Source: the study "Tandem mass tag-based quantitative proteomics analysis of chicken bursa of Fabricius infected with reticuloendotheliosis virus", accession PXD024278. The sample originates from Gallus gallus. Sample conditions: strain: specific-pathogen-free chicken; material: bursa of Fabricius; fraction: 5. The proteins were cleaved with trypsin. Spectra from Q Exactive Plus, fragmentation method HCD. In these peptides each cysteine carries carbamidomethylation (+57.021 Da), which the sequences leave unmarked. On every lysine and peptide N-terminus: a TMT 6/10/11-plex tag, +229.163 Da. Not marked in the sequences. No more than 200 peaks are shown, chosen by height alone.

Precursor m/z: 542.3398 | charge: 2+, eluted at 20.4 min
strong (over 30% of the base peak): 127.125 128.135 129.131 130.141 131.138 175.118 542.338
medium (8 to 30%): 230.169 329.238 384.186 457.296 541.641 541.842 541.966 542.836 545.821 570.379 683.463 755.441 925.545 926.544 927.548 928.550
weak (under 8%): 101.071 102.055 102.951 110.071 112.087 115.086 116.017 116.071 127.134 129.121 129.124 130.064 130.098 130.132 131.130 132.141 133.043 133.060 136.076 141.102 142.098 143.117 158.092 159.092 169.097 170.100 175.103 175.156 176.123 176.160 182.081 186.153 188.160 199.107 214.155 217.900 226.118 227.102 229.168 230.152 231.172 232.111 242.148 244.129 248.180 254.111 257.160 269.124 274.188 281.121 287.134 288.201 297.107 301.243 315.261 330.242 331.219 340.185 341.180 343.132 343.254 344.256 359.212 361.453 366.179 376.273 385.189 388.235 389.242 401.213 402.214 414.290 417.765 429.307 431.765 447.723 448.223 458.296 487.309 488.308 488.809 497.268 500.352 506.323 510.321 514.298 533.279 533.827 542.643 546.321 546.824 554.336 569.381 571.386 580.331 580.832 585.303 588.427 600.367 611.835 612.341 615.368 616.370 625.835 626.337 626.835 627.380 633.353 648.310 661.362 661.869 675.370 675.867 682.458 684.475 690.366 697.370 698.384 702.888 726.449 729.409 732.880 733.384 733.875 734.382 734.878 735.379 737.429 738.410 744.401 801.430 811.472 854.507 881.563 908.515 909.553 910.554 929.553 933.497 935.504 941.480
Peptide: VQILPER
Estimated confidence: 0.95
Other possibilities: none
Formula: C46[13C]4H87N12[15N]O13
Calculated mass: 1082.6651 Da
Error: -0.0 ppm
Intensity explained: 64%
Bond coverage: 5 of 6
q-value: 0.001
Taxon: Gallus gallus
Neutral mass: 1082.665 Da
Labelled peaks: 101.071 is imm. Q, 102.055 is imm. E, 112.087 is imm. R-NH3, 127.125 is tag reporter, 127.134 is tag reporter, 128.135 is tag reporter, 129.131 is tag reporter, 130.132 is tag reporter, 130.141 is tag reporter, 131.130 is tag reporter, 131.138 is tag reporter, 132.141 is tag reporter isotope, 158.092 is y1-NH3, 175.118 is y1, 176.123 is y1 isotope, 199.107 is internal PE-CO, 214.155 is internal QI-CO, 227.102 is internal PE, 230.169 is tag ion, 231.172 is tag ion isotope, 242.148 is internal QI, 287.134 is y2-NH3, 301.243 is a1, 329.238 is b1, 330.242 is b1 isotope, 340.185 is internal LPE, 384.186 is y3-NH3, 385.189 is y3-NH3 isotope, 401.213 is y3, 402.214 is y3 isotope, 457.296 is b2, 458.296 is b2 isotope, 497.268 is y4-NH3, 514.298 is y4, 533.827 is p-NH3 2+, 542.338 is p 2+, 542.836 is p 2+ isotope, 570.379 is b3, 571.386 is b3 isotope, 627.380 is y5, 683.463 is b4, 737.429 is y6-H2O, 738.410 is y6-NH3, 755.441 is y6, 881.563 is a6, 909.553 is b6, 910.554 is b6 isotope